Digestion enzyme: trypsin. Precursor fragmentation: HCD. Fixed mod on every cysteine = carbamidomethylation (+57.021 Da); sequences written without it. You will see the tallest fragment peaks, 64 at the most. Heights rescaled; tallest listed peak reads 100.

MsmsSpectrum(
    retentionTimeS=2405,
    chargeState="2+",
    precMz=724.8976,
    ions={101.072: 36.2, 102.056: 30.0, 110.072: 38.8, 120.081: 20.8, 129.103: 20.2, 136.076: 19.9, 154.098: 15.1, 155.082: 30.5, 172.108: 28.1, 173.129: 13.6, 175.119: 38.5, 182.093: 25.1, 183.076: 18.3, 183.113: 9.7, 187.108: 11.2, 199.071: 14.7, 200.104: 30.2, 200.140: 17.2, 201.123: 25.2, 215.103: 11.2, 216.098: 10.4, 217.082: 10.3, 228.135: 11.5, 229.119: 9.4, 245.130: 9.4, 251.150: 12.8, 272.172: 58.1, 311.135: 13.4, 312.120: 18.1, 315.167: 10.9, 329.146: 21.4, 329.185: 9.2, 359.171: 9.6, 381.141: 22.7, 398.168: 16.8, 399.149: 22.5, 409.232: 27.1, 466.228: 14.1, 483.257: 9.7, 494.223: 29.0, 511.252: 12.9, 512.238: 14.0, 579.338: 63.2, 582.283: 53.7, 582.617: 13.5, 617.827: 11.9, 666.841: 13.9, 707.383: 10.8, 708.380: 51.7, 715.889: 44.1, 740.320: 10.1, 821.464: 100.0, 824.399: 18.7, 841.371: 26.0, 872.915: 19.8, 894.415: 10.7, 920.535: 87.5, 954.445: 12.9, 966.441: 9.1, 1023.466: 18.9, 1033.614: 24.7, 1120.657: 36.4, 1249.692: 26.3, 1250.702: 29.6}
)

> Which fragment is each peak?
821.464 [y7] | 920.535 [y8] | 579.338 [y5] | 272.172 [y2] | 708.380 [y6] | 715.889 [parent-18(2+)] | 110.072 [imm. H] | 175.119 [y1] | 1120.657 [y10] | 101.072 [a1] | 200.104 [b2] | 102.056 [imm. E] | 1250.702 [y11 iso1] | 172.108 [a2] | 409.232 [y3] | 1249.692 [y11] | 201.123 [internal SL] | 182.093 [b2-18] | 1033.614 [y9] | 399.149 [b4-17] | 329.146 [b3] | 183.076 [b2-17] | 312.120 [b3-17] | 398.168 [b4-18] | 199.071 [internal ES-18] | 512.238 [b5-17] | 173.129 [internal SL-28] | 311.135 [b3-18] | 511.252 [b5-18] | 251.150 [internal LH] | 217.082 [internal ES] | 183.113 [internal SL-18]

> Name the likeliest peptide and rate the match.
QAESLVLEGLHPR (confident)

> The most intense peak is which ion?
The ion y7 gives the peak at m/z 821.464; it corresponds to the last 7 residues (LEGLHPR), charge 1+.

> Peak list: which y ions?
y1, y2, y3, y5, y6, y7, y8, y9, y10 and y11.